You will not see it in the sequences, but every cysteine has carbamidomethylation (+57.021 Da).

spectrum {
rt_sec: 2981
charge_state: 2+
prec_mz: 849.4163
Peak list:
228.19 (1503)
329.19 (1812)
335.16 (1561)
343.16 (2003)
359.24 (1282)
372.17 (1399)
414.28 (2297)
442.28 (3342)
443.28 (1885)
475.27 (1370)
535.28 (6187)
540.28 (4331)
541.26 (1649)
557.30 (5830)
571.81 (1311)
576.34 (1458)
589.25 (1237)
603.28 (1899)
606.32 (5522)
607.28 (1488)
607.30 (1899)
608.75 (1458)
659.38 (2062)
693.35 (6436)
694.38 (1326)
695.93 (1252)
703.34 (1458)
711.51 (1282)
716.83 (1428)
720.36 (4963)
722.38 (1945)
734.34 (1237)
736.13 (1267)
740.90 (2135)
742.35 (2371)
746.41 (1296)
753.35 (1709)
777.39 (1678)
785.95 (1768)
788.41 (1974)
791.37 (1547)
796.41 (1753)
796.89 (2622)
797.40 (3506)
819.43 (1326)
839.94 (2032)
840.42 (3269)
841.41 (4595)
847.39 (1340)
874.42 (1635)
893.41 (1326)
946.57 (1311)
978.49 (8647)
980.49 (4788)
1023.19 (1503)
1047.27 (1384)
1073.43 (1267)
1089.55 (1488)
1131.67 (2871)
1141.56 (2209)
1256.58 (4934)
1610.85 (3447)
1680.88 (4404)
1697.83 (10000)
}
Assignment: TLNLDYGDLSASLCR
ID confidence: almost certain, 99%
PTMs: only the fixed ones | Elemental formula: C71H116N20O26S | Calculated monoisotopic mass: 1696.8090 Da | Error: +5.3 ppm | Intensity explained: 39% | Bonds covered: 10 of 14
Peak identities: [(335.16, "y2"), (535.28, "y4"), (606.32, "y5"), (693.35, "y6"), (978.49, "y9"), (1141.56, "y10"), (1256.58, "y11"), (742.35, "y13++"), (329.19, "b3"), (442.28, "b4"), (557.30, "b5"), (777.39, "b7"), (540.28, "b5-NH3"), (703.34, "b6-NH3"), (874.42, "b8-H2O"), (414.28, "a4"), (840.42, "prec-H2O++")]

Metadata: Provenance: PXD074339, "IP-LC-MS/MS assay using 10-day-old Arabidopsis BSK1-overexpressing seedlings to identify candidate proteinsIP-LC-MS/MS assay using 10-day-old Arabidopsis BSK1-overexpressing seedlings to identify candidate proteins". organism=Arabidopsis thaliana. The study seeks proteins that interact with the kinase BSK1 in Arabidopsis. The sample: material: seedlings; time: 10 days; extract: anti-GFP immunoprecipitation. Protease used: trypsin. Instrument used: timsTOF Pro. Fragmentation used: CID.